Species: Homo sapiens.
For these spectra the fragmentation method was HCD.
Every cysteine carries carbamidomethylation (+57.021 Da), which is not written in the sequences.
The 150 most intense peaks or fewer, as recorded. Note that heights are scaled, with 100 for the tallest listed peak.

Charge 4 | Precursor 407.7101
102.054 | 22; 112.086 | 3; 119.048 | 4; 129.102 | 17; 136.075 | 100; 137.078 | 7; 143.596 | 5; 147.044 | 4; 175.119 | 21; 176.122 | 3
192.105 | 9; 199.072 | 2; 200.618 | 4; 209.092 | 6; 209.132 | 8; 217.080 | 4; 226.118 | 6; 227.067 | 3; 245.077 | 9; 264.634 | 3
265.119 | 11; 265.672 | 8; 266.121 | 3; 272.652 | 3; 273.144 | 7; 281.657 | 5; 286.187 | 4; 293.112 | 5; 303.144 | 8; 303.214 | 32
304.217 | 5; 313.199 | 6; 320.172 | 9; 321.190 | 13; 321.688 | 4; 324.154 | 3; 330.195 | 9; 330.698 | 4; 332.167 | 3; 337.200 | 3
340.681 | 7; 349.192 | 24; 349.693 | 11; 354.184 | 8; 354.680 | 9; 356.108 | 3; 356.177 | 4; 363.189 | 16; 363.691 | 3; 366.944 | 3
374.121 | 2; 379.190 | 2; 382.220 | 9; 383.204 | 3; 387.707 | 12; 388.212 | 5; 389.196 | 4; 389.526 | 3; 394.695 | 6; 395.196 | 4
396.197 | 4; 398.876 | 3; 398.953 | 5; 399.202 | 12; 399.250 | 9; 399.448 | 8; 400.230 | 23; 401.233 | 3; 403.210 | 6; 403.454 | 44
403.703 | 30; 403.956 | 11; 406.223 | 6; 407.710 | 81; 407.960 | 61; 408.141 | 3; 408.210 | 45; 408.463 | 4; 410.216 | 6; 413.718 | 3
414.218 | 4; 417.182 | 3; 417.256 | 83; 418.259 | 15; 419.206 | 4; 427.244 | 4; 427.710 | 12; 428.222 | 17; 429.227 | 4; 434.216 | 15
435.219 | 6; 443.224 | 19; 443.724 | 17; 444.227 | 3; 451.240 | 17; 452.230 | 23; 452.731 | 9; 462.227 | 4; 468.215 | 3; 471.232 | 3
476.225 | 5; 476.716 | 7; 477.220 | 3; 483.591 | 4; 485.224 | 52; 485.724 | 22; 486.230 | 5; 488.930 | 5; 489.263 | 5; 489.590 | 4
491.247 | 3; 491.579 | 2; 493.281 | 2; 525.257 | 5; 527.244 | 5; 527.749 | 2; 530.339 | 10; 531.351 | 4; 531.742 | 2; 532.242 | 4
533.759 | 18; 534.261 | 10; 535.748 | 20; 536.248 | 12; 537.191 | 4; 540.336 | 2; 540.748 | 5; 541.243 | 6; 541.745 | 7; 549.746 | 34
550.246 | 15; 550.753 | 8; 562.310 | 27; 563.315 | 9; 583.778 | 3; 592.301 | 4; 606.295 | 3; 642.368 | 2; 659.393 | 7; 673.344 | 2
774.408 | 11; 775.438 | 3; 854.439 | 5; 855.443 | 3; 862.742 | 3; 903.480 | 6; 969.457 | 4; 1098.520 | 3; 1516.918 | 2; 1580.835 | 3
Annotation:
Imm-E 102.05
Imm-R-NH3 112.09
Imm-Y 136.08
Imm-Y M+1 137.08
y2-NH3++ 143.60
y1 175.12
y1 M+1 176.12
y3-NH3++ 200.62
y3++ 209.13
internal ED-CO 217.08
internal ED-H2O 227.07
internal ED 245.08
internal YE-CO 265.12
y4++ 265.67
internal YE-CO M+1 266.12
b4-H2O++ 272.65
b4-NH3++ 273.14
b4++ 281.66
y2-NH3 286.19
internal YE 293.11
b2-NH3 303.14
y2 303.21
y2 M+1 304.22
b2 320.17
y5-H2O++ 321.19
y5++ 330.20
y5++ M+1 330.70
b5-H2O++ 354.18
b5-NH3++ 354.68
internal EDE-H2O 356.11
y8+++ 356.18
b5++ 363.19
b5++ M+1 363.69
y11++++ 366.94
internal EDE 374.12
y6-NH3++ 379.19
y6++ 387.71
y6++ M+1 388.21
y9+++ 398.88
y3-NH3 400.23
y3-NH3 M+1 401.23
prec-H2O++++ 403.21
prec-NH3++++ 403.45
prec-NH3++++ M+1 403.70
prec-NH3++++ M+2 403.96
prec++++ 407.71
prec++++ M+1 407.96
internal YED 408.14
prec++++ M+2 408.21
prec++++ M+3 408.46
b3-NH3 417.18
y3 417.26
y3 M+1 418.26
b6++ 427.71
b3 434.22
b3 M+1 435.22
y7-H2O++ 443.22
y7-H2O++ M+1 443.72
y7-H2O++ M+2 444.23
y7++ 452.23
y7++ M+1 452.73
b7-H2O++ 476.23
b7-NH3++ 476.72
b7-NH3++ M+1 477.22
b7++ 485.22
b7++ M+1 485.72
b7++ M+2 486.23
y11+++ 488.93
y11+++ M+1 489.26
y4 530.34
y8++ 533.76
y8++ M+1 534.26
b8-H2O++ 540.75
b8++ 549.75
b8++ M+1 550.25
b8++ M+2 550.75
b4 562.31
b4 M+1 563.32
b9++ 606.30
y6 774.41
Suggested sequence: YRNKYEDEINKR (99%)
Mods: none
Error: -0.1 ppm
Explained intensity: 75%
Bonds covered: 11 of 11
From protein: Keratin, type II cytoskeletal 1 (KRT1, P04264)
Residues: 266-277
Taxon: Homo sapiens